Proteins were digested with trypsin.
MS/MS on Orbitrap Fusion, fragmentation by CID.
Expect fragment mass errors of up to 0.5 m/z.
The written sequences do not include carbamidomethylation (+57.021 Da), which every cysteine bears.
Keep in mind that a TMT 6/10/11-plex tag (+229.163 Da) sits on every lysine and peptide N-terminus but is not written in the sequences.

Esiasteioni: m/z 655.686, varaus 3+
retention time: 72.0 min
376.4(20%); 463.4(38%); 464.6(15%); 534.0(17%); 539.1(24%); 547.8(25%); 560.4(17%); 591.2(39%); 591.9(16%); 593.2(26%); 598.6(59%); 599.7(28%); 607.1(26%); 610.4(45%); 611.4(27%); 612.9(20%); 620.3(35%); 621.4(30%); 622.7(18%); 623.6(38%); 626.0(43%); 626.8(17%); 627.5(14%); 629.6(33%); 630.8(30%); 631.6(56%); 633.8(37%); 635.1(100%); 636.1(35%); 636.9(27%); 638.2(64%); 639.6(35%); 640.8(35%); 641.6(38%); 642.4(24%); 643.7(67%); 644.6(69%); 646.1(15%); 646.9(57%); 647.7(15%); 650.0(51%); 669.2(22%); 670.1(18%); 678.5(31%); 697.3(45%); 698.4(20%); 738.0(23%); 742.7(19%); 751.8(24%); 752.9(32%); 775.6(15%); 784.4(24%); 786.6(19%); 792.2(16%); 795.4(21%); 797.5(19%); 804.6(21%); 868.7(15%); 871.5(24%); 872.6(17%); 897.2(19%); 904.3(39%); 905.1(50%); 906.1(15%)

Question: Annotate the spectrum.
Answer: y1 +K at 376.4, y2 +S at 463.4, y3 +F at 610.4, y4 +S at 697.3, y5 +S at 784.4, y6 +S at 871.5, y10^2 at 638.2, b8^2 at 547.8, b9^2 +S at 591.2, b10^2 +S at 635.1, b11^2 +S at 678.5, b12^2 +F at 751.8, b13^2 +S at 795.4, precursor-H2O^3 at 650.0, y4 M+1 at 698.4, y6 M+1 at 872.6

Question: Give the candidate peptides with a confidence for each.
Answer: {"RTFGSTSQSSSFSK": "99%"}

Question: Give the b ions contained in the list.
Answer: b8, b9, b10, b11, b12 and b13.

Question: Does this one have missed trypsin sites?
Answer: Yes, 1; the enzyme did not cut after R1.

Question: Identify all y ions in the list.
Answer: y1, y2, y3, y4, y5, y6 and y10.

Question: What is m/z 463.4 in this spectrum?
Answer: m/z 463.4 is y2: the last 2 residues (SK), charge 1+.